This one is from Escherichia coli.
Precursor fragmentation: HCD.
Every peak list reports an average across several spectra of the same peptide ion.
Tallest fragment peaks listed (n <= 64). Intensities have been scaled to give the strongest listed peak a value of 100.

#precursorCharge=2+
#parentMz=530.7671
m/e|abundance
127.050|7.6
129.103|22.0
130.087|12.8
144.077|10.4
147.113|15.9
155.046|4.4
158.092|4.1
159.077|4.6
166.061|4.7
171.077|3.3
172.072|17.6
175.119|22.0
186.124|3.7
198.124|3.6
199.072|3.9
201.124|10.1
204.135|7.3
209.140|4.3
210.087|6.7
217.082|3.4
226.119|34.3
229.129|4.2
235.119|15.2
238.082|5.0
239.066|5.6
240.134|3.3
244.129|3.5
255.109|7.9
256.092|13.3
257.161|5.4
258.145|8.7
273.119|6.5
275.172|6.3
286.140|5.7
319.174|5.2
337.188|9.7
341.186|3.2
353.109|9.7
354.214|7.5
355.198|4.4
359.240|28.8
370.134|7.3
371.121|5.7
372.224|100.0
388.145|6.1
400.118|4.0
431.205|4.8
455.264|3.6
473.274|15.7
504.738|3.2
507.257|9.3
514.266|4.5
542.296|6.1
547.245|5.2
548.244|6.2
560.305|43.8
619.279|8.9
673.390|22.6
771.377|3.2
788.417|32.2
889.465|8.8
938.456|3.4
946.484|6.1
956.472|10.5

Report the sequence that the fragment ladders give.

Precursor (2+) at m/z 530.7671: neutral mass 1059.520 Da.

y ions, from the C-terminus, starting at water plus a proton (19.018):
y1 147.113: +128.095 = K
y2 275.172: +128.059 = Q
y3 372.224: +97.052 = P
y4 473.274: +101.050 = T
y5 560.305: +87.031 = S
y6 673.390: +113.085 = L/I
y7 788.417: +115.027 = D
y8 889.465: +101.048 = T
y9 946.484: +57.019 = G
Spacing between the final y ion and MH+: 114.04 = N

b series, N-terminal end first, starting from the mass of a proton (1.007):
b2 172.072: +171.065 = possibly G + N
b3 273.119: +101.047 = T
b4 388.145: +115.026 = D

Match: NGTDISTPQK, calculated mass 1059.520 Da. The ladders do not distinguish L from I.

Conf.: very strong
What each peak is: y1 at 147.11, y2 at 275.17, y3 at 372.22, y4 at 473.27, y5 at 560.31, y6 at 673.39, y7 at 788.42, y8 at 889.47, y9 at 946.48, b2 at 172.07, b3 at 273.12, b4 at 388.15, y1-H2O at 129.10, y1-NH3 at 130.09, y2-H2O at 257.16, y2-NH3 at 258.15, y3-H2O at 354.21, y3-NH3 at 355.20, y4-H2O at 455.26, y5-H2O at 542.30, b2-NH3 at 155.05, b3-H2O at 255.11, b3-NH3 at 256.09, b4-H2O at 370.13, b4-NH3 at 371.12, a2 at 144.08, internal-GT at 159.08, internal-PQ-CO at 198.12, internal-TD-H2O at 199.07, internal-IS at 201.12, internal-TD at 217.08, internal-PQ at 226.12, internal-STP at 286.14